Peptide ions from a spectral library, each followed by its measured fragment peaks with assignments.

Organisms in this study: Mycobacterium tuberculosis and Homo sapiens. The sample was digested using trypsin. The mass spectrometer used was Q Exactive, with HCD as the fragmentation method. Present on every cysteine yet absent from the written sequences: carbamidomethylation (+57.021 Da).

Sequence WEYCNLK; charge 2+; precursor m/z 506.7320
107.049 | 140; 120.081 | 268; 129.102 | 719 y1-H2O
130.065 | 344; 130.086 | 285 y1-NH3; 132.080 | 357
133.043 | 105 imm C(cam); 133.086 | 452; 136.076 | 516 imm Y
147.112 | 393 y1; 159.091 | 895 imm W; 170.060 | 1000
175.118 | 177; 177.112 | 137; 200.139 | 114
216.101 | 260; 221.128 | 145; 235.094 | 684
249.160 | 141; 271.106 | 141; 275.078 | 159
287.138 | 115; 288.202 | 212; 295.115 | 454
295.150 | 98; 299.103 | 109; 324.100 | 145
369.223 | 133; 374.240 | 135 y3; 432.200 | 101
435.135 | 99; 438.142 | 153 internal YCN; 464.287 | 203
533.222 | 125; 534.273 | 229 y4; 615.361 | 124
697.332 | 295 y5; 813.451 | 223; 826.376 | 216 y6
827.369 | 128
Match confidence: 99%